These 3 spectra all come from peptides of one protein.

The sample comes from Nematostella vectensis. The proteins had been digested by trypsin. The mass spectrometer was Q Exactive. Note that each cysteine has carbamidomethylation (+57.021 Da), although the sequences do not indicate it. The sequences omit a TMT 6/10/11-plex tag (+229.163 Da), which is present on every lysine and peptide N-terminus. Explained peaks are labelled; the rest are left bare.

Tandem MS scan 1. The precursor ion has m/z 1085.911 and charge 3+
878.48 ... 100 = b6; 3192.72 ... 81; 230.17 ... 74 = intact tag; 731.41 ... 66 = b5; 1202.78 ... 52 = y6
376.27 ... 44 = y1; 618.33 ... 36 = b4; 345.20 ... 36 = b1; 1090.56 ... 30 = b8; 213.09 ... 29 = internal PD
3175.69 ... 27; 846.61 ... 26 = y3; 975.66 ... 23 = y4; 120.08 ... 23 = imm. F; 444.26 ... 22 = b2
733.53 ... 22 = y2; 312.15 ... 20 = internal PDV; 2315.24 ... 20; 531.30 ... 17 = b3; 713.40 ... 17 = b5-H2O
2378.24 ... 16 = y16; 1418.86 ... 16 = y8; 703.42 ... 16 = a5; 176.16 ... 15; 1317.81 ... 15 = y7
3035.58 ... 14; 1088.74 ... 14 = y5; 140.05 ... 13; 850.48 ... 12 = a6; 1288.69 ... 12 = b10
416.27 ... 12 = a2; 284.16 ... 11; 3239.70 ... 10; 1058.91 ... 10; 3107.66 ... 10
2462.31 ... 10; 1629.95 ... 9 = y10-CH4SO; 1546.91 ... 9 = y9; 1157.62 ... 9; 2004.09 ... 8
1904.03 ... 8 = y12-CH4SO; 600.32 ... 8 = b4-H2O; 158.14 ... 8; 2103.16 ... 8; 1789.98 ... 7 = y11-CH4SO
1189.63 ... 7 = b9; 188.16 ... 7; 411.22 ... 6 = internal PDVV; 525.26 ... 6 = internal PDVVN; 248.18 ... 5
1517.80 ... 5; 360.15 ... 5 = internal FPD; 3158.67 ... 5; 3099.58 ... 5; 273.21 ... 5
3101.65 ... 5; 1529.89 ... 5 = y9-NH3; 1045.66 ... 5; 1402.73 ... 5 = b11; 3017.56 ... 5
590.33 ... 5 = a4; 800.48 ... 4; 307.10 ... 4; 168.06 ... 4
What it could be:
1. DVSSLFPDVVNCM(ox)QTDNLELKK (confidence 99%)

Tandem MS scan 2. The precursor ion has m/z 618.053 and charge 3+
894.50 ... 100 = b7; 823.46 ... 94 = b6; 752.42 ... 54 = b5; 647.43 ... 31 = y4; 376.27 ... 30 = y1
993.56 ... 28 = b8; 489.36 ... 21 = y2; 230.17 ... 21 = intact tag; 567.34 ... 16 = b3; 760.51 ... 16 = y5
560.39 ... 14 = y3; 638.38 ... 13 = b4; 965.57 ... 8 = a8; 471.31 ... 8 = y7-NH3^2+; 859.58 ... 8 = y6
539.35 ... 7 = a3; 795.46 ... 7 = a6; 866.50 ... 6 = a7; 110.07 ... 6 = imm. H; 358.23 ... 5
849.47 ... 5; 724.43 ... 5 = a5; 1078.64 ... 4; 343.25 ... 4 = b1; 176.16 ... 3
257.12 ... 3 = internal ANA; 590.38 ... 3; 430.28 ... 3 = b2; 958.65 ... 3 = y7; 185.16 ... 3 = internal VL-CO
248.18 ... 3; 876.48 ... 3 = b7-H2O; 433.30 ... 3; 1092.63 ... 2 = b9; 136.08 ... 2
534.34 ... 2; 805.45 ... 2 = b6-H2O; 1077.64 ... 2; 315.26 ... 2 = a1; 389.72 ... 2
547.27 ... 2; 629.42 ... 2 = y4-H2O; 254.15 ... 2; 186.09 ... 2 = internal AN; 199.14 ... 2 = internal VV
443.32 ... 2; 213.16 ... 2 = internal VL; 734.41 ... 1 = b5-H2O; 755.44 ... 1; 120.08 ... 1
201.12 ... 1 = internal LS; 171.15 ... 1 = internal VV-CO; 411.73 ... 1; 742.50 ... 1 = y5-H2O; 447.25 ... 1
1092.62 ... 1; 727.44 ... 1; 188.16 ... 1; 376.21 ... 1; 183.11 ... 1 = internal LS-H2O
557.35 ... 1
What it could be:
1. LSHANAAVVLSAIK (confidence 99%)

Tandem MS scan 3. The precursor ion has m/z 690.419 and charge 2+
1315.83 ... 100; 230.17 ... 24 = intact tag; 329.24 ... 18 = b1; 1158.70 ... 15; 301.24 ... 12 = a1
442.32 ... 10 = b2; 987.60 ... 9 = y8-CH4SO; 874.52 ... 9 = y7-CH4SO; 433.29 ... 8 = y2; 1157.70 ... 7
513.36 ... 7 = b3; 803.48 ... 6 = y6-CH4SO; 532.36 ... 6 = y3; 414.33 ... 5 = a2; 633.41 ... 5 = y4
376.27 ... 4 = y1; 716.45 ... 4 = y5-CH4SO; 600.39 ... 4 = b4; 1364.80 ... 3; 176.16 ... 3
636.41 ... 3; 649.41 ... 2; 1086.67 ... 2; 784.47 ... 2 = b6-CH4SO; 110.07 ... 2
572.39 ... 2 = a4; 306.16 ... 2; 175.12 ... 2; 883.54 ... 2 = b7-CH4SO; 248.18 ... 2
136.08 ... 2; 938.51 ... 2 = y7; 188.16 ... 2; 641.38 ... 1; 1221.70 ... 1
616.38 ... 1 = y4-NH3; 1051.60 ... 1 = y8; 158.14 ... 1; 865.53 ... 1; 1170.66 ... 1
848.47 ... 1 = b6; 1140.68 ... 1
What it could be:
1. VIASM(ox)TVGK (confidence 99%)

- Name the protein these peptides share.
  AP complex subunit beta (NEMVEDRAFT_v1g190491, A7SJK8).

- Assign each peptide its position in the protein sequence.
  VIASMTVGK (37-45), DVSSLFPDVVNCMQTDNLELKK (46-67), LSHANAAVVLSAIK (249-262).

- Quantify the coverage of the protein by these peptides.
  5% coverage, from 45 of 882 residues.